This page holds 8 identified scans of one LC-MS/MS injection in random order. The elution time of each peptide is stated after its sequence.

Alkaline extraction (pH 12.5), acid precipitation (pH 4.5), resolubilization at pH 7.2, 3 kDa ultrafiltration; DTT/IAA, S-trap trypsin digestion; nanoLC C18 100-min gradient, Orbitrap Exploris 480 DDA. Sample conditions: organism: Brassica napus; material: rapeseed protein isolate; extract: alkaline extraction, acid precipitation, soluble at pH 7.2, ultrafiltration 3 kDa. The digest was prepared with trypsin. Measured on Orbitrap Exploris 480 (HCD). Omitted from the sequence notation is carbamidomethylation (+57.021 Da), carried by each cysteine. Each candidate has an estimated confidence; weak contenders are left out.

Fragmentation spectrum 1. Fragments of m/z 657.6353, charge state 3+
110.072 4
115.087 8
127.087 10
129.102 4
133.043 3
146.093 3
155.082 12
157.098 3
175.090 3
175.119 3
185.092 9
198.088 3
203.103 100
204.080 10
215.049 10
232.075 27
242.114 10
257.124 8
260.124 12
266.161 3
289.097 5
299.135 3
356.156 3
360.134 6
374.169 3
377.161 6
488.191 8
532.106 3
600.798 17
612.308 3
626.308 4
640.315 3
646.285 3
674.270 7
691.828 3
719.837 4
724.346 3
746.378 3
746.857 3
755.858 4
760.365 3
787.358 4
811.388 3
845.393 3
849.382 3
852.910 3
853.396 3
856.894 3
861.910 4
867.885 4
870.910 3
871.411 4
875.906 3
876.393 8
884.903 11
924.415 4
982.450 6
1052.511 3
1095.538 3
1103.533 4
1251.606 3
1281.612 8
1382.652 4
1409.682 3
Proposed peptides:
#1 ACQQWLHKQAMQSGGGPS: high, 99%
Assigned peaks: 110.072 [imm(H)], 127.087 [int(GP-CO)], 133.043 [imm(C(cam))], 155.082 [int(GP)], 185.092 [y2-H2O], 203.103 [y2], 204.080 [a2], 232.075 [b2], 242.114 [y3-H2O], 257.124 [int(QQ)], 260.124 [y3], 266.161 [int(HK)], 289.097 [int(CQ)], 299.135 [y4-H2O], 356.156 [y5-H2O], 360.134 [b3], 374.169 [y5], 488.191 [b4], 626.308 [b10++], 640.315 [y13-H2O++], 674.270 [b5], 691.828 [b11++], 746.857 [b12-H2O++], 755.858 [b12++], 787.358 [b6], 861.910 [y16-NH3++], 875.906 [b16-H2O++], 876.393 [b16-NH3++], 884.903 [b16++], 924.415 [b7], 1052.511 [b8], 1251.606 [b10], 1382.652 [b11]
Recorded at 33.9 min

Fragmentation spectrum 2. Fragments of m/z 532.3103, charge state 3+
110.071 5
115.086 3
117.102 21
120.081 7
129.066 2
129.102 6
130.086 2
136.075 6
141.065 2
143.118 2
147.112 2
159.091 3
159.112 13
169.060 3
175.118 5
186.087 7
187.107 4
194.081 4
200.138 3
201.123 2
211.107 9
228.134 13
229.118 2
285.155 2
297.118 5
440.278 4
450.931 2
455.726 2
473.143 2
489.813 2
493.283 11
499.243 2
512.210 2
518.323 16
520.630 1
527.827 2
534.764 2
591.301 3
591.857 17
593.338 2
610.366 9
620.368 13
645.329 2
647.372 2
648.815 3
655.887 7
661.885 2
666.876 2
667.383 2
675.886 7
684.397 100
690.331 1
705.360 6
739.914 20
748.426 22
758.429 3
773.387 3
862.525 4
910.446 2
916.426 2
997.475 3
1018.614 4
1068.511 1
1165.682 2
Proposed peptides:
#1 VQGQFGVIRPPLRQ: high, 99%
Assigned peaks: 120.081 [imm(F)], 129.066 [y1-H2O], 186.087 [int(QG)], 200.138 [a2], 211.107 [b2-NH3], 228.134 [b2], 285.155 [b3], 440.278 [y7++], 489.813 [y8++], 493.283 [b9++], 518.323 [y9++], 591.857 [y10++], 593.338 [y5-NH3], 610.366 [y5], 647.372 [y11-NH3++], 655.887 [y11++], 675.886 [y12-NH3++], 684.397 [y12++], 739.914 [y13-NH3++], 748.426 [y13++], 862.525 [y7-NH3], 1018.614 [y9-NH3], 1165.682 [y10-NH3]
Recorded at 42.5 min

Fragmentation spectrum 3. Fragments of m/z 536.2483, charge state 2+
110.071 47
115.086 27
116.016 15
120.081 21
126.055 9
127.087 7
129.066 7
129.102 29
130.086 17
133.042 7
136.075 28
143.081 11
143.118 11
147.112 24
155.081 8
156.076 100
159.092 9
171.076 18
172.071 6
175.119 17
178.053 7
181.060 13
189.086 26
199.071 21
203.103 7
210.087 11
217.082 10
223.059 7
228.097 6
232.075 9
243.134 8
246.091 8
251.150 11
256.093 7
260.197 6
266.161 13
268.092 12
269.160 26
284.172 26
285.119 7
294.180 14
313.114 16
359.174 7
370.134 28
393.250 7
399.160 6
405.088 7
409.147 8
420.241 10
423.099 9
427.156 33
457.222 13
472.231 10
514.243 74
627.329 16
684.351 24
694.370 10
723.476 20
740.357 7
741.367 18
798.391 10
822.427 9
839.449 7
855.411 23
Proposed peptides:
#1 ESGGGGLGGMLH: high, 99%
Assigned peaks: 110.071 [imm(H)], 156.076 [y1], 172.071 [int(GGG)], 189.086 [a2], 199.071 [b2-H2O], 217.082 [b2], 246.091 [int(GGM)], 251.150 [y2-H2O], 256.093 [b3-H2O], 269.160 [y2], 313.114 [b4-H2O], 359.174 [int(LGGM)], 370.134 [b5-H2O], 427.156 [b6-H2O], 457.222 [y4], 514.243 [y5], 627.329 [y6], 684.351 [y7], 741.367 [y8], 798.391 [y9], 855.411 [y10]
Recorded at 42.5 min

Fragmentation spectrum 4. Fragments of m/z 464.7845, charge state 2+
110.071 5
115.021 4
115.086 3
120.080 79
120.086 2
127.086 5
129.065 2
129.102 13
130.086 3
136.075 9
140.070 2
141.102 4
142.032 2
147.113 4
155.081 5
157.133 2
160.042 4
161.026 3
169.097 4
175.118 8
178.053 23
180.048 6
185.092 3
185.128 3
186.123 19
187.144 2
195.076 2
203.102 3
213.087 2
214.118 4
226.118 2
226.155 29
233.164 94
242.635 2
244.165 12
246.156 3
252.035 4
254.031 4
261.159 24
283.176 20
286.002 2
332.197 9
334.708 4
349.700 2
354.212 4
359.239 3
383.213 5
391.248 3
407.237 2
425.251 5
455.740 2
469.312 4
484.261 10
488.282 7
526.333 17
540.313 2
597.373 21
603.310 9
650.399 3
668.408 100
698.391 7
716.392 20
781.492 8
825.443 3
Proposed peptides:
#1 FIAAGPKPK: high, 99%
Assigned peaks: 120.080 [imm(F)], 127.086 [int(GP-CO)], 129.065 [int(AG)], 129.102 [y1-H2O], 130.086 [y1-NH3], 147.113 [y1], 155.081 [int(GP)], 157.133 [int(IA-CO)], 185.128 [int(IA)], 226.118 [int(AGP)], 226.155 [y2-H2O], 233.164 [a2], 244.165 [y2], 261.159 [b2], 283.176 [int(GPK)], 332.197 [b3], 334.708 [y7++], 354.212 [int(AGPK)], 391.248 [y8++], 469.312 [y4], 526.333 [y5], 597.373 [y6], 668.408 [y7], 781.492 [y8]
Recorded at 41.4 min

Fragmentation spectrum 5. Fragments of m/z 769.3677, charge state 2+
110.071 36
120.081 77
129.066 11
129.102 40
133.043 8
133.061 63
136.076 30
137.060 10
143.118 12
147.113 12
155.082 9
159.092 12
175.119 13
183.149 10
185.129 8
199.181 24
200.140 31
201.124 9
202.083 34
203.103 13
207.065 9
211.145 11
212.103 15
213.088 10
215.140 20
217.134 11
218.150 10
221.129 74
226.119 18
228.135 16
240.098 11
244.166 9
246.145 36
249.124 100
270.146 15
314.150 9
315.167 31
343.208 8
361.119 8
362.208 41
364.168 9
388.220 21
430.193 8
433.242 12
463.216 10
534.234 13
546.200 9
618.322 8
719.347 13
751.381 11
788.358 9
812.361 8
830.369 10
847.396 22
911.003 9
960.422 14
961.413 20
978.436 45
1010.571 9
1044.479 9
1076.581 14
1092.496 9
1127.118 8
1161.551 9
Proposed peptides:
#1 TFLAGQDNMLSNIN: high, 99%
Assigned peaks: 120.081 [imm(F)], 129.066 [int(AG)], 133.061 [y1], 185.129 [int(LA)], 201.124 [int(LS)], 202.083 [int(SN)], 221.129 [a2], 228.135 [y2-H2O], 246.145 [y2], 249.124 [b2], 315.167 [int(LSN)], 361.119 [int(DNM)], 362.208 [b3], 430.193 [y4-NH3], 433.242 [b4], 618.322 [b6], 788.358 [y7-NH3], 830.369 [b8-NH3], 847.396 [b8], 960.422 [b9-H2O], 961.413 [b9-NH3], 978.436 [b9]
Recorded at 60.1 min

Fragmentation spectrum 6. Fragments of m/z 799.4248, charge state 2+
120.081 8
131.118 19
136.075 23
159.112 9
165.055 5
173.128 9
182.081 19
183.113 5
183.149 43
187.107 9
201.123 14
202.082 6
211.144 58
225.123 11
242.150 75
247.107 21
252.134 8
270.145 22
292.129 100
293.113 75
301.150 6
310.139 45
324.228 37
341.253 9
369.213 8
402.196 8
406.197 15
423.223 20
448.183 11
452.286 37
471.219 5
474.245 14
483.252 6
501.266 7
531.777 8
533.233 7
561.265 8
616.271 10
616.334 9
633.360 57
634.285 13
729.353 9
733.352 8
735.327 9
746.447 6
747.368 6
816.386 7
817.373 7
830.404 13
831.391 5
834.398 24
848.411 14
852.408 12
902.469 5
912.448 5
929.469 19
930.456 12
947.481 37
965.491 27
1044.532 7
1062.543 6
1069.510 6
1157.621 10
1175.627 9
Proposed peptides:
#1 VTSVNSYTLPILQY: high, 99%
Assigned peaks: 136.075 [imm(Y)], 159.112 [int(SV-CO)], 173.128 [a2], 182.081 [y1], 183.113 [b2-H2O], 183.149 [int(LP-CO)], 187.107 [int(SV)], 201.123 [b2], 202.082 [int(NS)], 211.144 [int(LP)], 242.150 [int(LQ)], 270.145 [b3-H2O], 292.129 [y2-H2O], 293.113 [y2-NH3], 301.150 [int(SVN)], 310.139 [y2], 324.228 [int(LPI)], 369.213 [b4-H2O], 402.196 [int(TSVN)], 406.197 [y3-NH3], 423.223 [y3], 452.286 [int(PILQ)], 483.252 [b5-H2O], 501.266 [b5], 616.334 [y5-NH3], 633.360 [y5], 733.352 [b7-H2O], 746.447 [y6], 834.398 [b8-H2O], 852.408 [b8], 947.481 [b9-H2O], 965.491 [b9], 1044.532 [b10-H2O], 1062.543 [b10], 1157.621 [b11-H2O], 1175.627 [b11]
Recorded at 67.2 min

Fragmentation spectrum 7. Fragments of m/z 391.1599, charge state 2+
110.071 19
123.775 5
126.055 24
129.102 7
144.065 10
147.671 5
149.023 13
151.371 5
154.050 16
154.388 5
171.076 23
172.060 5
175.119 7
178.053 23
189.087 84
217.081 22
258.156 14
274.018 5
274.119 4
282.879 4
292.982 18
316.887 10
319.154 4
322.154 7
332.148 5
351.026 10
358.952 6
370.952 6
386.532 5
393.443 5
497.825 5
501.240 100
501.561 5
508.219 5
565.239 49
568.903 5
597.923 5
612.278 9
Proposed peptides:
#1 SEGGEM[Oxidation]R: high, 98%
Assigned peaks: 175.119 [y1], 189.087 [a2], 217.081 [b2], 258.156 [y2-CH4SO], 274.119 [y5-H2O++], 322.154 [y2], 501.240 [y5-CH4SO], 508.219 [y4], 565.239 [y5]
Recorded at 11.3 min

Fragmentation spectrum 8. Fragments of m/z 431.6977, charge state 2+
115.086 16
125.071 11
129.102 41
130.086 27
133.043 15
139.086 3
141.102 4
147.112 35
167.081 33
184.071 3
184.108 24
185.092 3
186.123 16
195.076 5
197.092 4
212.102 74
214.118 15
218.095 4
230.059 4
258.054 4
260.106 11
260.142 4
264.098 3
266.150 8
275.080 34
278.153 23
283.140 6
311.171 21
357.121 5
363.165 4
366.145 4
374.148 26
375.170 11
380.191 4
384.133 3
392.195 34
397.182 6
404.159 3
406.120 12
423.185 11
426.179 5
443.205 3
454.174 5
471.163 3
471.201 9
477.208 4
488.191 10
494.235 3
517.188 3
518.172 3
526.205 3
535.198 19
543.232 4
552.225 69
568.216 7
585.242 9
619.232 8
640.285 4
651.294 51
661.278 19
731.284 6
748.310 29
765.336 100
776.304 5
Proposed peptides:
#1 PNVCNMK: high, 99%
Assigned peaks: 129.102 [y1-H2O], 130.086 [y1-NH3], 133.043 [imm(C(cam))], 147.112 [y1], 184.108 [a2], 186.123 [int(NV-CO)], 195.076 [b2-NH3], 212.102 [b2], 214.118 [int(NV)], 260.106 [int(VC)], 260.142 [y2-H2O], 275.080 [int(CN)], 278.153 [y2], 311.171 [b3], 374.148 [int(NVC)], 375.170 [y3-NH3], 392.195 [y3], 406.120 [int(CNM)], 423.185 [precursor-NH3++], 443.205 [a4], 454.174 [b4-NH3], 471.201 [b4], 488.191 [int(NVCN)], 535.198 [y4-NH3], 552.225 [y4], 568.216 [b5-NH3], 585.242 [b5], 651.294 [y5], 748.310 [y6-NH3], 765.336 [y6]
Recorded at 38.3 min